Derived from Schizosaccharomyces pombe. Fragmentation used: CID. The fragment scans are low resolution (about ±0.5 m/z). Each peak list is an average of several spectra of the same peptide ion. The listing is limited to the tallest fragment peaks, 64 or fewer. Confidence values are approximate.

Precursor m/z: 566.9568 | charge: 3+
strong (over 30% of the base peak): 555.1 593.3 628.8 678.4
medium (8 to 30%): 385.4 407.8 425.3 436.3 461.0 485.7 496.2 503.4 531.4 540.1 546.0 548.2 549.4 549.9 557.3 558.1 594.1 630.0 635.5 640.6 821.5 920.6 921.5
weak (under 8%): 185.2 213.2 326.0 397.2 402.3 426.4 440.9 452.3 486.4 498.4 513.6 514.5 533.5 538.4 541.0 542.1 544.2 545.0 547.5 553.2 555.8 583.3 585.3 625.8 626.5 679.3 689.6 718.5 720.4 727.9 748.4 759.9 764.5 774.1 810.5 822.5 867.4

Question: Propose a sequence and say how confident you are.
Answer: {"EDVVASQVGHQFVQR": "99%"}

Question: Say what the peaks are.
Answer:
402.3 → y3
549.4 → y4
407.8 → y6(2+)
436.3 → y7(2+)
549.9 → y9(2+)
593.3 → y10(2+)
628.8 → y11(2+)
678.4 → y12(2+)
727.9 → y13(2+)
531.4 → y4-H2O
425.3 → b4-H2O
496.2 → b5-H2O
583.3 → b6-H2O
485.7 → y8(2+) or y13(3+)
426.4 → b4-H2O M+1

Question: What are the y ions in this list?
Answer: y3, y4, y6, y7, y9, y10, y11, y12 and y13.

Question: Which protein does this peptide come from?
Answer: Protein kinase C-like 1 (pck1, P36582), residues 405 to 419.